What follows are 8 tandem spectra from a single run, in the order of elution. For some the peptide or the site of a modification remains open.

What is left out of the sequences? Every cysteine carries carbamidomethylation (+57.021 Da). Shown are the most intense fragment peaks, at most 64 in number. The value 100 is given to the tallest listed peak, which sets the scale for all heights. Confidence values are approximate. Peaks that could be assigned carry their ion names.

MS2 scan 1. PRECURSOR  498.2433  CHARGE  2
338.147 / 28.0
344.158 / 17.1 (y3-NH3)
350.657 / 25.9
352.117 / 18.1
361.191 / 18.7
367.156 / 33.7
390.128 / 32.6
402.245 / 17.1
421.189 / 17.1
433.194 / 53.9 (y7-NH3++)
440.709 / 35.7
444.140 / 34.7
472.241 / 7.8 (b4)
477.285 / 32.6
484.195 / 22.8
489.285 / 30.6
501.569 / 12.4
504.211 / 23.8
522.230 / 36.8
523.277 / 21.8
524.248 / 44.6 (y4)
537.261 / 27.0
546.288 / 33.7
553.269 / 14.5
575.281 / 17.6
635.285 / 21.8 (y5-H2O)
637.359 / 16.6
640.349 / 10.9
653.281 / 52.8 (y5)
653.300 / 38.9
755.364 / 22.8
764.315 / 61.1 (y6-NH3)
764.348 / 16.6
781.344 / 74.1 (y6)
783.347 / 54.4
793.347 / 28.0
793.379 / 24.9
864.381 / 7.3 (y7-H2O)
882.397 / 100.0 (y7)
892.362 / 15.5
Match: LTQEYDAR, 99%
Explained intensity: 37% | Protein's organism: Caulobacter vibrioides

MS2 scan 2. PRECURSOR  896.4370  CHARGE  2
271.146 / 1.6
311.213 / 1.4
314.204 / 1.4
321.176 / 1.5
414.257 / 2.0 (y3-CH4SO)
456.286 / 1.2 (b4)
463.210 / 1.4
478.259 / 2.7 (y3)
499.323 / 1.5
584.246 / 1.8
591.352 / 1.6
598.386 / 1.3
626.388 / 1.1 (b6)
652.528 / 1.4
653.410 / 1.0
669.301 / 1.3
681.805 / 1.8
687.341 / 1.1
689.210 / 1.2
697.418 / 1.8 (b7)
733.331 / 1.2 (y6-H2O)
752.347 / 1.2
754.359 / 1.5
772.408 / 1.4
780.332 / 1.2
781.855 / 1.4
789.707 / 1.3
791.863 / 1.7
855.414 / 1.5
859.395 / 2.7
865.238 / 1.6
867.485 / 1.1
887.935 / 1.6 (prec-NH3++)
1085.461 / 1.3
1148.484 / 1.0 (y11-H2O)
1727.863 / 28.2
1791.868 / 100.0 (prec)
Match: LTIQAVAGDGDSADRM[Oxidation]R, 90%
Explained intensity: 63% | Protein's organism: Caulobacter vibrioides

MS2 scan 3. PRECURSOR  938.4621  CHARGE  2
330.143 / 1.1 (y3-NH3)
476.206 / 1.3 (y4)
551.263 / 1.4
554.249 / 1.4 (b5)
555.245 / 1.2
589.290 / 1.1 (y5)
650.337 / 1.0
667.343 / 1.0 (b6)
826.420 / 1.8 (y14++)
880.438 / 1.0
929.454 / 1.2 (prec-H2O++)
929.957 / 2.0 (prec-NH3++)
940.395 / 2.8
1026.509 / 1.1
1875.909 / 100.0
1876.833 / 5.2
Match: HSEVTLDDKYVLEDGR, 90%
Explained intensity: 9% | Protein's organism: Caulobacter vibrioides

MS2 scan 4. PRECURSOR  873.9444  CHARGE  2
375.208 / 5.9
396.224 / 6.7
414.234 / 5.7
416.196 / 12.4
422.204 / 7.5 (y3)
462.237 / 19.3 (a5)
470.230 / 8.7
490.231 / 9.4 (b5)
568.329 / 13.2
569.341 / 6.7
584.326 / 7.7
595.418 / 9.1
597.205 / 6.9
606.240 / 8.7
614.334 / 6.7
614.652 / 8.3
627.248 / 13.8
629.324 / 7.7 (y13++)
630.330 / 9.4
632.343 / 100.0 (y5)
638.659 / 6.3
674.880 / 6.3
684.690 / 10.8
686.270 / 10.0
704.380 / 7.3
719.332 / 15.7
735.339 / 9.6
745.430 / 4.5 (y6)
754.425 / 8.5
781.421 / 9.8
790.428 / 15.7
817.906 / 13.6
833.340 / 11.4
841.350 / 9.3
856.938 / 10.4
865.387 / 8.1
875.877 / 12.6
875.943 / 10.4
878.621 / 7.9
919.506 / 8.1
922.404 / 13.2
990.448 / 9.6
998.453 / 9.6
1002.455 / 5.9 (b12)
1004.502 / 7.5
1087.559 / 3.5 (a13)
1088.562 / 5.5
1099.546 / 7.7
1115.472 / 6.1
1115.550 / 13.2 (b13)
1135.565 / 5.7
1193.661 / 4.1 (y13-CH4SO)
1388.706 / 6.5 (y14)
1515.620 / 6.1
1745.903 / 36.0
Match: LSGTMGGGGNAVIPIM[Oxidation]QK, 90%
Explained intensity: 30% | Protein's organism: Caulobacter vibrioides

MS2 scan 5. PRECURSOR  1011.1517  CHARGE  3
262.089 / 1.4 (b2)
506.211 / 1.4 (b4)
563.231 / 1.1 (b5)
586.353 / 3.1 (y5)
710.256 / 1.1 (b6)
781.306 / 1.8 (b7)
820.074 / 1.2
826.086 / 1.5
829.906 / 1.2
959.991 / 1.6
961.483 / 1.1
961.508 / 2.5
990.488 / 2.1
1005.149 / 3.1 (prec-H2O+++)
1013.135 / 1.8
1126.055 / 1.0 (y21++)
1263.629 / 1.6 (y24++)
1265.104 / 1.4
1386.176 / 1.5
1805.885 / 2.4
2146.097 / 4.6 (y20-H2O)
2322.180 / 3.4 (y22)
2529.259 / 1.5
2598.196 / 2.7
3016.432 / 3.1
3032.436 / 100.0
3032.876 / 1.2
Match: NM[Oxidation]MLGM[Oxidation]ASQDPSLVGVRPNGQDDTPQLK, 55%; or NMM[Oxidation]LGM[Oxidation]ASQDPSLVGVRPNGQDDTPQLK, 5%
The peaks do not settle the modification site.

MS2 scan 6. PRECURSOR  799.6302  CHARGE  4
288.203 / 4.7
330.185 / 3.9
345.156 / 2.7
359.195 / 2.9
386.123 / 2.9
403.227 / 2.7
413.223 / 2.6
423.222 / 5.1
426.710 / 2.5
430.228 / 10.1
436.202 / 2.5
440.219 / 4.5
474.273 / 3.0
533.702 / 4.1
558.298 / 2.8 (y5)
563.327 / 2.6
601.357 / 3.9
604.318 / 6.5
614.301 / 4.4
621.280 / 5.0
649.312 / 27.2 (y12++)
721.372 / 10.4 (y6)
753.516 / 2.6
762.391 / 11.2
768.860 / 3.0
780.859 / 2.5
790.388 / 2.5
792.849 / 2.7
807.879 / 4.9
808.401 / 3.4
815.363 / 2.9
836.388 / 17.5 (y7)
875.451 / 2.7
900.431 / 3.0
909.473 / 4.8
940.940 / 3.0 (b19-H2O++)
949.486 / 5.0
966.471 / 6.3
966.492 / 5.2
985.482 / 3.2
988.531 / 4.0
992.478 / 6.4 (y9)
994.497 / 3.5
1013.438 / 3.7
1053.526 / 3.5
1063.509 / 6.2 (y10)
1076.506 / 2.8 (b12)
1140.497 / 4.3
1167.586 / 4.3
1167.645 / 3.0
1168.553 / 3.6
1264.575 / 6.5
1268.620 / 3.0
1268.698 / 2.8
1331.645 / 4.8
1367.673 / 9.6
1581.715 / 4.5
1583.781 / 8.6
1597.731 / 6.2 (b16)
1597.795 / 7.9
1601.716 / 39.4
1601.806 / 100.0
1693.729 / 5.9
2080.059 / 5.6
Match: VSFAGGGSTSPQDYKDVTTYAAGVDYQASPR, 90%
Explained intensity: 18% | Protein's organism: Caulobacter vibrioides
Probably mixed in: VMVTGGSGFIGSAVCR, charge 2, m/z 799.39; its peaks: 330.19 = b3, 762.39 = y7, 949.49 = b10, 1367.67 = y14

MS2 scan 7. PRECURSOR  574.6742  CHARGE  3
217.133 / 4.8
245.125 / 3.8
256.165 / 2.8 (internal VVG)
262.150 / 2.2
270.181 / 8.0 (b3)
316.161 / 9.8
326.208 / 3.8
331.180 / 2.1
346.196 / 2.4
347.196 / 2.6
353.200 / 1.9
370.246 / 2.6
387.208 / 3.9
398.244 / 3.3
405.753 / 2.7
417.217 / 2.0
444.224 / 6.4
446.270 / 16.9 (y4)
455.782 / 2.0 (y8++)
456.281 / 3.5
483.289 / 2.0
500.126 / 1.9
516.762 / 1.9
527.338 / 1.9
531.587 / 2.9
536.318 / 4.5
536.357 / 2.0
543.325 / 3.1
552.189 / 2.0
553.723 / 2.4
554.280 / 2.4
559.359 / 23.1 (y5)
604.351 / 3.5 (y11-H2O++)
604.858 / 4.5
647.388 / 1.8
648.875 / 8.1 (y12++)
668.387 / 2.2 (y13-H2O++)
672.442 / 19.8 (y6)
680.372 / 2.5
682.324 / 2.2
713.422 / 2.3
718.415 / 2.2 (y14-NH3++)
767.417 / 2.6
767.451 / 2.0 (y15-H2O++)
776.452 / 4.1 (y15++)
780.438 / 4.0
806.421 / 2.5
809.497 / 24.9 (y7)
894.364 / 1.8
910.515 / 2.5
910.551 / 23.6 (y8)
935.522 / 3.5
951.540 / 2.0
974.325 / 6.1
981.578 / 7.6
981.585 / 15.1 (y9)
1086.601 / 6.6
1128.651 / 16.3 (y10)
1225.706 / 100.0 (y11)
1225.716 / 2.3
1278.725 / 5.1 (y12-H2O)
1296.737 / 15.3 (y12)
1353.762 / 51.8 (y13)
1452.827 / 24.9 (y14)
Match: AVVVGAPFATHLIVTAR, 99%
Explained intensity: 73% | Protein's organism: Caulobacter vibrioides

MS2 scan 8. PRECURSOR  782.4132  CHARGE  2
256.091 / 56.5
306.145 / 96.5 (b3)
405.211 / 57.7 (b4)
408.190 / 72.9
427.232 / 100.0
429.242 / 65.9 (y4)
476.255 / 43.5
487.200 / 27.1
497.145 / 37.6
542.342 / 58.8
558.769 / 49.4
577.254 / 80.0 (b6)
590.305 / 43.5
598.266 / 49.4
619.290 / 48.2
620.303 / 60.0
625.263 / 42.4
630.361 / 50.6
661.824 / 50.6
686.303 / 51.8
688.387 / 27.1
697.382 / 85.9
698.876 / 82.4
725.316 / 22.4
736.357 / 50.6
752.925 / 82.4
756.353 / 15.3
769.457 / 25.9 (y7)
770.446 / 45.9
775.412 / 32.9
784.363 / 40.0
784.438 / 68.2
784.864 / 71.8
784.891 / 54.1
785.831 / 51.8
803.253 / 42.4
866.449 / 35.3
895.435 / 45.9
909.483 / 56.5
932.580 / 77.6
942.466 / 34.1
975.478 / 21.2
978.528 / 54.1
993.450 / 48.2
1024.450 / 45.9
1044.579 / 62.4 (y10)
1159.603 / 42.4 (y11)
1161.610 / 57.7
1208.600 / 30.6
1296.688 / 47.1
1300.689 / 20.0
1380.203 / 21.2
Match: SAFVDGFAVQIANPK, 90%
Explained intensity: 16% | Protein's organism: Caulobacter vibrioides

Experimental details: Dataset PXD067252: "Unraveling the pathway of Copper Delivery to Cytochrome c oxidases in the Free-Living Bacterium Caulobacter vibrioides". Source organism: Caulobacter vibrioides NA1000. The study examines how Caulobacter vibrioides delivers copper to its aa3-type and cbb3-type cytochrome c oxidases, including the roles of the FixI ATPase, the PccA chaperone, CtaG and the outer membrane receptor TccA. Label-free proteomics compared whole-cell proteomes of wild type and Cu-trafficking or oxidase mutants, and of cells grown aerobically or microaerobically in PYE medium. Conditions of this sample: strain: NA1000; material: whole cells. Digestion: trypsin. Spectra from timsTOF Pro.